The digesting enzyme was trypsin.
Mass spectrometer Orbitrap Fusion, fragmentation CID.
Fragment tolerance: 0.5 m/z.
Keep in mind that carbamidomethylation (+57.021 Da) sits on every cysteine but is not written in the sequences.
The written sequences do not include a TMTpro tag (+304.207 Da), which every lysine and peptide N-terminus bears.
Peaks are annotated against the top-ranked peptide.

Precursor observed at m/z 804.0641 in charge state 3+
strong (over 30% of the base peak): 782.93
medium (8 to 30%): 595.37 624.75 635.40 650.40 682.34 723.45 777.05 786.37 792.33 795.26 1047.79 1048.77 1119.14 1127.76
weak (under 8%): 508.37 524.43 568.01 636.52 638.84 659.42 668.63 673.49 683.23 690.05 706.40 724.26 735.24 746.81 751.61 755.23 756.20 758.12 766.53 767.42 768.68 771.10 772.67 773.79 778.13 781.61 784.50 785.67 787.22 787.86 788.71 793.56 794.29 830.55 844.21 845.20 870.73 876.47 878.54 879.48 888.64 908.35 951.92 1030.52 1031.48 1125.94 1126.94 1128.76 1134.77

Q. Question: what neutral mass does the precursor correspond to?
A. 2409.170 Da, which is the difference m/z − 1.00728 multiplied by 3.

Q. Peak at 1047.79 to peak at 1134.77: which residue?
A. Between the peaks lies a gap of 86.98, matching serine (S), for which the residue mass is 87.03.

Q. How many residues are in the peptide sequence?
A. Peptide length = 16 residues.

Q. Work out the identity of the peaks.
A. {"508.37": "y2", "595.37": "y3", "723.45": "y4", "1047.79": "y7", "1134.77": "y8", "635.40": "b3", "878.54": "b5", "682.34": "b9^2", "724.26": "y4 iso1", "879.48": "b5 iso1", "1048.77": "y7 iso1"}

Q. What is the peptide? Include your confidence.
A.
1) QSDQDM[+15.9949]NHSPNIQSGK (very high, 99%)

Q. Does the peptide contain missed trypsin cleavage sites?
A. Zero missed sites.

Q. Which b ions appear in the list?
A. b3, b5 and b9.